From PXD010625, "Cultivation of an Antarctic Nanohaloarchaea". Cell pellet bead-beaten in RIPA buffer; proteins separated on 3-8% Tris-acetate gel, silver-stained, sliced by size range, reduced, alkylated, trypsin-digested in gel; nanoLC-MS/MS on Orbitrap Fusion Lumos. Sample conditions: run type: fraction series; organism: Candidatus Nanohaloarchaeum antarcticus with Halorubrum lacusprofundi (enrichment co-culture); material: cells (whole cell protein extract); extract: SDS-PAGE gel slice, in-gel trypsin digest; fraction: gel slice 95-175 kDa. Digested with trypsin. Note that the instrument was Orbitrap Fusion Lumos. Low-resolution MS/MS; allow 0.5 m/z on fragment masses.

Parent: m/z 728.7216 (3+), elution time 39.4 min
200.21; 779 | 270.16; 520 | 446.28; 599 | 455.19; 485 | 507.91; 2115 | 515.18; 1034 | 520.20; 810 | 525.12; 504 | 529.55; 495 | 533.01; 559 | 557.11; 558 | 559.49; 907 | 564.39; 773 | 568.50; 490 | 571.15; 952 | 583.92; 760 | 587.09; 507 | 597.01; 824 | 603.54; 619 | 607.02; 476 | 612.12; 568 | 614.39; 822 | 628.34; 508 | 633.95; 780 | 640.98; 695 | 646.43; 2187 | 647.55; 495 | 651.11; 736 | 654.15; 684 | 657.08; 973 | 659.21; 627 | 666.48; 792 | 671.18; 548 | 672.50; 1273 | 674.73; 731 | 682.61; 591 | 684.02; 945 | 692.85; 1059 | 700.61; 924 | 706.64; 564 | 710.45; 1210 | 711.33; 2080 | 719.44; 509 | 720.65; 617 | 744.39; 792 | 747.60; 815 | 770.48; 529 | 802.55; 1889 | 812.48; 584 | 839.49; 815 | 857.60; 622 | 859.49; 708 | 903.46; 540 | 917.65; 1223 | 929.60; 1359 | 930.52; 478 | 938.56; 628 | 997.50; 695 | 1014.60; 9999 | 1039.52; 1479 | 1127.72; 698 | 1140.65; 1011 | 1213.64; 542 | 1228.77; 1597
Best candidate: NIGGIDEASVTLPDGVSILTGR
ID confidence: 99%
Mods: none
Share of listed intensity explained: 49%
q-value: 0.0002
Precursor neutral mass: 2183.143 Da
Order not shown by the fragments: N1-I5, D6-A8, L19-R22
Assignments:
ion	m/z
a2	200.21
y4	446.28
b5	455.19
y10^2+	507.91
b11^2+	529.55
y5	559.49
y11^2+	564.39
y6	646.43
y6 iso1	647.55
b15-H2O^2+	711.33
b15^2+	720.65
b8	770.48
y8	802.55
b9-H2O	839.49
b9	857.60
y9	917.65
b10-H2O	938.56
y10	1014.60
b11-H2O	1039.52
y11	1127.72
y12	1228.77